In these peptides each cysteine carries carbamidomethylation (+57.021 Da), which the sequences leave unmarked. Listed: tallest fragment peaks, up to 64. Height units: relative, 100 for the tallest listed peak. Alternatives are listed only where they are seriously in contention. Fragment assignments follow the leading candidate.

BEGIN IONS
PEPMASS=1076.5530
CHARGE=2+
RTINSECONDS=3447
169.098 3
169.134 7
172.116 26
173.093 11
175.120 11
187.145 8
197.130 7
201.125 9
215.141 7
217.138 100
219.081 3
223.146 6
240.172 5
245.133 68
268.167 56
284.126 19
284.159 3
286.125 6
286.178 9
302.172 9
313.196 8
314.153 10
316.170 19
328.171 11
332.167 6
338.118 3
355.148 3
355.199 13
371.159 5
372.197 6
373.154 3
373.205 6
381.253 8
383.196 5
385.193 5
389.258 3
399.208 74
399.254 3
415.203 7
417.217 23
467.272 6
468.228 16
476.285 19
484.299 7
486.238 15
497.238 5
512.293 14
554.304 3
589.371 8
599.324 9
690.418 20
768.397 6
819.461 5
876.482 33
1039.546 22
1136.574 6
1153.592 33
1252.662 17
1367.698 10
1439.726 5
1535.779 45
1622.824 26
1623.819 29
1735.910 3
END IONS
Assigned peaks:
175.12 y1
476.29 y4
589.37 y5
690.42 y6
819.46 y7
876.48 y8
1039.55 y9
1153.59 y10
1252.66 y11
1367.70 y12
1535.78 y14
768.40 y14++
1622.82 y15
1735.91 y16
245.13 b2
316.17 b3
417.22 b4
1136.57 y10-NH3
399.21 b4-H2O
512.29 b5-H2O
599.32 b6-H2O
217.14 a2
169.10 int. PA
173.09 int. AT
187.15 int. TI-CO
197.13 int. TI-H2O
201.13 int. IS
215.14 int. TI
268.17 int. IAT-H2O
284.13 int. PAD
284.16 int. TIS-H2O
286.18 int. IAT
302.17 int. TIS
371.16 int. SPAD
383.20 int. PADV
497.24 int. PADVN
1623.82 y15 isotope
Top candidate: MIATISPADVNYGETLSTLR
Confidence: near certain
Chemical formula: C93H154N24O32S
Error: +1.5 ppm
Intensity explained: 79%
Source protein: Kinesin-like protein KIF16B (KIF16B, Q96L93)
Location: 331-350
Species: Homo sapiens
Precursor neutral mass: 2151.091 Da
Order not shown by the fragments: M1-I2, P7-A8, S17-L19

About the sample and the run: Sample source (organism): Homo sapiens. Spectra were acquired by HCD fragmentation.